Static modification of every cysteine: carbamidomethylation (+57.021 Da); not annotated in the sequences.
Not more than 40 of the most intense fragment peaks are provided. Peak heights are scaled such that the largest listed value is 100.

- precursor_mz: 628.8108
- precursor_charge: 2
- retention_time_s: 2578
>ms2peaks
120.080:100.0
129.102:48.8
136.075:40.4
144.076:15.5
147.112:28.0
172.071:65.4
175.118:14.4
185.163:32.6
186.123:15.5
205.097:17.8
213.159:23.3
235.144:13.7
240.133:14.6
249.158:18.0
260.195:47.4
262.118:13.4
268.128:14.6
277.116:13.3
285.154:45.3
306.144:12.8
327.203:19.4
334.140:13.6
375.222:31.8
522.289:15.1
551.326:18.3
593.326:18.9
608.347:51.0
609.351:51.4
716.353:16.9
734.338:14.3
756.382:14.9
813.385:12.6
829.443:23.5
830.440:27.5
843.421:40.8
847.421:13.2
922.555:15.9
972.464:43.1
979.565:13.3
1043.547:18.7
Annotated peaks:
* 147.112 = y1 +K
* 260.195 = y2 +L
* 375.222 = y3 +N(deam)
* 522.289 = y4 +F
* 593.326 = y5 +A
* 756.382 = y6 +Y
* 843.421 = y7 +S
* 972.464 = y8 +E
* 172.071 = b2 +NG
* 285.154 = b3 +L
* 129.102 = y1-H2O
* 268.128 = b3-NH3
* 144.076 = a2
* 334.140 = int AFN(deam)
* 120.080 = immonium F
* 136.075 = immonium Y
Putative peptide: NGLESYAFN(deam)LK (firm)
Modifications: deamidation on N9
Precursor mass error: -1.1 ppm
Protein: Heat shock protein hsp-1 (hsp-1, P09446)
Position in protein: 541-551
Order not shown by the fragments: N1-G2

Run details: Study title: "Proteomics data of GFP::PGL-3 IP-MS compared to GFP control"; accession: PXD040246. The sample material stems from Caenorhabditis elegans. The sample: material: embryos; treatment: heat stress (26 °C); extract: GFP-Trap immunoprecipitation. The peptides come from proteins digested with trypsin. Acquired on Orbitrap Exploris 480 with HCD.